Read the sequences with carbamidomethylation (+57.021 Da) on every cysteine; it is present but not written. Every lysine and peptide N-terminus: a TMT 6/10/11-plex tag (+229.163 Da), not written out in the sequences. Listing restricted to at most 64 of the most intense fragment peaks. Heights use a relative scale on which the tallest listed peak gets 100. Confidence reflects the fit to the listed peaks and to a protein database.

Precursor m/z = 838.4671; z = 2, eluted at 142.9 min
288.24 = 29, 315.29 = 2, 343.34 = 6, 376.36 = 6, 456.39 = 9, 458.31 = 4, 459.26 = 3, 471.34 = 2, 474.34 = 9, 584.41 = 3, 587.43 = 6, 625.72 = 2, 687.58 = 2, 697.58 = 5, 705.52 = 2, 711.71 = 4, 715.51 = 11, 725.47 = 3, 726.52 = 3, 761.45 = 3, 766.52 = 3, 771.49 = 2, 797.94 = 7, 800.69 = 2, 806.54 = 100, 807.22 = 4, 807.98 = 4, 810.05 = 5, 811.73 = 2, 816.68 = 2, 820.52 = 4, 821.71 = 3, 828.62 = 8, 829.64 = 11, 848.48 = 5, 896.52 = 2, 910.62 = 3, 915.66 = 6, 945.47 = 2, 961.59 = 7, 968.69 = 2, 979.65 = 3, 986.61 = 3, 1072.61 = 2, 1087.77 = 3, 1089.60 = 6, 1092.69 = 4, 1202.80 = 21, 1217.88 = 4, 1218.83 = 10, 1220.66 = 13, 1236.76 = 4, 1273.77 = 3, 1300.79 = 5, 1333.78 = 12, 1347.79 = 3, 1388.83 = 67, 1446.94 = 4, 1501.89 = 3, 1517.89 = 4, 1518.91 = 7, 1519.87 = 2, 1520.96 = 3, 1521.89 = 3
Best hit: LIMQISATDADIR, probability 99%
Mods: only the fixed ones; Formula: C69[13C]4H127N18[15N]O23S; Theoretical neutral mass: 1674.9177 Da; Precursor error: +1.1 ppm; Matched intensity: 52%; Protein match: Protocadherin Fat 1 (FAT1, Q14517); Protein positions: 3041-3053; Species: Homo sapiens; Measured neutral mass: 1674.920 Da
Labelled peaks: 1388.83 [b11]; 288.24 [y2]; 1202.80 [b9]; 1220.66 [y11]; 1333.78 [y12]; 829.64 [precursor-H2O^2]; 715.51 [b4]; 474.34 [y4]; 456.39 [b2]; 828.62 [b5]; 961.59 [y9]; 343.34 [b1]; 587.43 [b3]; 1089.60 [y10]; 915.66 [b6]; 848.48 [y8]; 697.58 [b4-H2O]; 1501.89 [b12]; 1087.77 [b8]; 761.45 [y7]; 986.61 [b7]; 1273.77 [b10]; 315.29 [a1]; 968.69 [b7-H2O]; 687.58 [a4]; 1072.61 [y10-NH3]; 800.69 [a5]

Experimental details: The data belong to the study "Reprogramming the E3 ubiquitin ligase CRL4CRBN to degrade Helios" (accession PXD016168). Taxonomy: Homo sapiens. The sample: run type: fraction series; strain: Jurkat; material: cells; health: T-cell acute lymphoblastic leukemia cell line; time: 4 hours; tmt channels: vehicle (DMSO) x3, ALV1 1 µM, ALV2 1 µM; fraction: 11. Peptides were generated by digestion with trypsin. Fragmentation: CID; instrument: Orbitrap Fusion Lumos. The fragment scans are low resolution (about ±0.5 m/z).